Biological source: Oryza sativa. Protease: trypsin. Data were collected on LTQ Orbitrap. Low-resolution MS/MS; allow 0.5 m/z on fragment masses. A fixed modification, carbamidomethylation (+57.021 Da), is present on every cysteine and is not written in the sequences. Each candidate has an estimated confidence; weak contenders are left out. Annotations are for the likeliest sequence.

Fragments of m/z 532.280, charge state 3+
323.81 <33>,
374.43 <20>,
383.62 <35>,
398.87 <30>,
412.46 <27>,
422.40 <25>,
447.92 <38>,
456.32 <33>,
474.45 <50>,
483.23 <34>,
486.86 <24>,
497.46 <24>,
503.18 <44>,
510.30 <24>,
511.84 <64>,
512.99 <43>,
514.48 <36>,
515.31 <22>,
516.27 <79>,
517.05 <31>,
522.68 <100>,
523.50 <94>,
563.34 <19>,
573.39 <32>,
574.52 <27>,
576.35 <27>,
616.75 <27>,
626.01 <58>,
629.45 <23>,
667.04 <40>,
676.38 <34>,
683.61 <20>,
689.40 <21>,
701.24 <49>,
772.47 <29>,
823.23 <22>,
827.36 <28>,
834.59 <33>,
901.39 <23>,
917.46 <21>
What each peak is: 474.45 y4; 573.39 y5; 701.24 y6; 772.47 y7; 901.39 y8; 486.86 y13^3+; 563.34 b5; 412.46 b7^2+; 447.92 b8^2+; 511.84 b9^2+; 626.01 b11^2+; 616.75 y11^2+ or b11-H2O^2+; 676.38 b12^2+ or b6-H2O
First choice: HKPTVMEAQVETPK [99%]
Mods: none
Matched intensity: 33%
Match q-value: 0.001
Observed mass: 1593.818 Da
Residues the ladder does not order: K2-V5, T12-K14